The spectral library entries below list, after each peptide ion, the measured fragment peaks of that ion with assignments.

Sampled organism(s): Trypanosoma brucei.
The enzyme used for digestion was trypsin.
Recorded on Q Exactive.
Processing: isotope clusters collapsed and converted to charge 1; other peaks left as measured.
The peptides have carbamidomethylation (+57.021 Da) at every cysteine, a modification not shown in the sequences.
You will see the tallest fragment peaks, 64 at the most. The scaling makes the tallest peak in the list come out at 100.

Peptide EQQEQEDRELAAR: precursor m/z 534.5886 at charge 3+
101.072	13	Q immonium
102.055	10	a1
110.072	47	?
120.081	4	?
129.066	27	?
129.102	11	?
130.086	5	?
133.043	7	?
136.076	6	?
147.077	5	?
147.113	10	?
158.093	4	y1-NH3
167.082	3	?
175.119	21	y1
195.077	7	?
212.103	8	?
218.060	6	?
223.071	6	?
226.082	3	?
239.114	8	?
240.098	35	b2-H2O
241.082	6	b2-NH3
246.156	3	y2
249.099	5	?
258.109	8	b2
267.109	19	?
289.097	10	?
317.194	9	y3
351.130	7	?
368.158	5	b3-H2O
378.142	3	?
430.276	5	y4
442.884	4	?
504.280	4	?
517.255	4	?
525.734	4	?
559.322	4	y5
633.317	5	?
663.824	9	y11-H2O^2+
666.309	3	?
674.386	10	?
715.422	24	y6
719.836	3	?
780.389	6	?
803.426	29	?
826.342	3	?
830.448	26	y7
851.422	4	?
932.469	34	?
941.478	6	y8-H2O
959.492	32	y8
1069.529	100	?
1087.551	48	y9
1181.555	10	?
1198.583	25	y10-H2O
1216.594	60	y10
1292.589	5	?
1308.620	10	?
1310.605	8	?
1327.629	51	y11-NH3
1344.652	67	y11
1403.616	4	?
1420.643	6	?
1454.701	9	y12-H2O
Match confidence: almost certain, 99%

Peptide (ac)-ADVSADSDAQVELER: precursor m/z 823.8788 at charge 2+
102.055	6	E immonium
110.072	21	?
114.055	10	b1
120.081	27	?
129.103	22	?
130.087	7	?
131.082	6	int(SA-CO)
136.076	24	?
147.113	17	?
157.062	9	?
159.076	11	int(SA)
169.098	5	int(VS-H2O)
175.119	40	y1
185.092	6	?
187.107	20	int(VS)
202.082	76	?
216.099	5	?
229.082	38	b2
229.117	16	int(VE)
234.125	8	?
256.130	8	?
262.120	10	?
284.125	24	int(DVS-H2O)
300.155	65	a3
302.134	17	int(DVS)
304.162	7	y2
315.131	5	int(DAQ)
328.115	5	?
328.150	50	b3
328.187	16	?
349.188	7	?
361.186	25	?
389.185	9	?
397.172	50	b4-H2O
415.182	27	b4
417.245	27	y3
468.210	6	b5-H2O
475.253	11	?
496.264	10	?
546.291	34	y4
645.361	7	y5
668.869	5	?
672.139	6	?
673.385	10	?
773.407	21	y6
784.050	6	?
784.181	5	?
788.399	5	?
844.449	37	y7
872.447	7	?
959.468	24	y8
974.514	5	?
990.450	6	?
1046.504	63	y9
1089.567	5	?
1145.534	6	?
1161.544	94	y10
1171.562	8	?
1188.597	36	?
1232.572	34	y11
1233.560	24	?
1301.597	6	y12-H2O
1319.609	100	y12
1647.862	26	?
Match confidence: almost certain, 99%

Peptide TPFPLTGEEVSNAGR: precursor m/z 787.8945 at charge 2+
101.071	4	?
102.055	6	E immonium
110.072	6	?
120.081	56	F immonium
129.103	15	?
136.076	12	?
143.118	3	?
147.113	5	?
153.103	6	?
171.113	23	a2
175.119	7	y1
181.097	6	b2-H2O
183.149	13	int(PL-CO)
187.145	28	int(LT-CO)
199.108	27	b2
199.182	2	?
211.144	11	int(PL)
215.139	27	int(LT)
217.134	6	int(PF-CO)
226.118	2	?
245.095	9	?
245.127	4	int(PF)
316.187	2	?
328.166	9	b3-H2O
346.177	19	b3
443.228	4	b4
496.757	3	?
504.254	3	y5
580.617	6	?
580.776	5	?
582.098	5	?
582.180	11	?
582.260	3	?
595.315	6	?
603.319	5	y6
638.834	3	?
647.837	6	?
652.340	32	?
671.341	4	?
732.365	5	y7
737.385	3	y14^2+
752.414	5	?
779.384	6	parent-NH3^2+
815.080	3	?
819.639	3	?
918.434	30	y9
919.422	3	?
1012.511	13	?
1013.530	32	?
1019.482	38	y10
1020.472	14	?
1096.556	7	?
1132.555	13	y11
1161.549	3	?
1193.603	22	?
1193.614	20	?
1211.598	10	y12-H2O
1229.613	100	y12
1230.298	3	?
1257.600	4	?
1257.612	97	?
1358.656	18	y13-H2O
1376.672	38	y13
1574.788	45	parent
Match confidence: almost certain, 99%

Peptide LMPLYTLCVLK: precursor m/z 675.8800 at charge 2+
101.071	5	?
102.055	6	?
104.053	3	M immonium
110.071	15	?
120.081	46	?
129.103	25	y1-H2O
130.066	5	?
130.086	10	y1-NH3
136.076	38	Y immonium
143.118	7	?
147.113	19	y1
159.091	29	?
169.098	6	?
169.133	54	?
170.060	7	?
175.119	20	?
183.149	82	?
185.165	3	?
187.108	10	?
197.129	5	?
199.181	13	?
201.123	8	?
204.134	3	?
211.145	39	?
215.139	10	?
217.137	50	a2
221.128	15	?
227.176	4	?
232.144	3	?
239.117	5	?
245.130	15	b2
246.124	16	?
260.196	4	y2
262.151	4	?
274.118	13	?
284.102	14	?
301.129	6	?
374.138	3	?
374.207	5	int(PLY)
376.150	3	?
376.193	12	?
453.218	4	?
462.200	3	?
519.297	9	y4
590.320	4	?
608.275	3	?
609.323	6	?
632.375	4	y5
680.340	6	?
733.423	23	y6
748.386	10	?
749.393	19	?
758.409	4	?
779.407	4	?
788.447	3	?
875.679	3	?
891.122	3	?
896.495	100	y7
938.482	6	?
1009.575	32	y8
1051.541	4	?
1075.603	3	?
1106.624	29	y9
1106.637	25	?
Match confidence: almost certain, 99%

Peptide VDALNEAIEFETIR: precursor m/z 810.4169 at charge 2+
101.072	15	?
102.055	17	E immonium
110.072	14	?
120.081	45	F immonium
129.066	7	?
129.103	26	?
130.065	7	?
130.087	14	?
136.076	42	?
143.118	13	?
147.113	18	?
157.134	14	int(AL-CO)
159.077	7	int(DA-CO)
159.092	26	?
169.098	9	?
171.113	9	?
173.129	8	?
175.119	36	y1
183.114	7	?
183.149	7	?
185.129	13	int(AL)
185.165	11	?
187.071	15	int(DA)
187.108	9	a2
201.124	11	?
210.026	7	?
215.103	47	b2
215.139	12	int(TI)
226.119	6	?
227.175	7	?
228.135	18	int(LN)
229.119	17	?
243.134	7	int(IE)
244.092	17	int(NE)
247.129	32	?
258.146	9	a3
286.140	100	b3
288.203	8	y2
300.154	14	int(DAL)
315.129	10	int(NEA)
371.230	12	?
389.251	12	y3
496.245	7	b5-NH3
518.296	9	y4
543.248	7	?
642.302	18	?
665.363	26	y5
741.360	21	?
794.408	73	y6
870.402	33	?
877.413	8	?
907.489	65	y7
937.428	8	?
969.464	19	?
978.530	89	y8
980.521	6	?
1089.548	12	y9-H2O
1107.571	34	y9
1108.559	20	?
1155.533	8	?
1155.542	56	?
1204.579	16	y10-NH3
1221.613	98	y10
1268.618	8	?
Match confidence: almost certain, 99%

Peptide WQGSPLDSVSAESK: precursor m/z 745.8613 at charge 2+
101.071	19	Q immonium
102.056	17	E immonium
110.072	86	?
120.081	28	?
129.103	91	y1-H2O
130.066	18	?
130.086	25	y1-NH3
133.043	24	?
136.076	65	?
141.066	14	?
141.102	9	?
147.113	44	y1
155.082	8	?
159.077	17	?
159.092	100	W immonium
167.093	16	?
169.098	29	?
169.134	26	?
170.060	47	?
171.113	8	?
175.120	48	?
186.124	29	?
187.072	12	?
197.129	16	?
204.113	21	?
209.104	8	?
209.141	9	?
215.139	13	?
225.099	37	?
234.146	13	y2
237.135	19	?
240.134	9	?
244.165	12	?
275.082	44	?
298.118	35	b2-NH3
315.145	26	b2
326.169	9	int(PLD)
333.168	14	?
351.177	24	?
374.149	25	?
430.238	26	?
442.174	8	b4-NH3
466.240	18	?
521.254	26	y5
549.785	14	?
575.010	13	?
644.331	8	?
681.329	19	?
703.341	9	?
707.352	18	y7
710.497	14	?
756.438	15	?
794.420	12	?
822.385	24	y8
859.421	8	?
878.431	14	?
943.457	18	?
965.461	9	?
1032.523	55	y10
1033.513	22	?
1119.540	8	y11
1176.578	82	y12
1556.745	45	?
1785.850	47	?
Match confidence: almost certain, 99%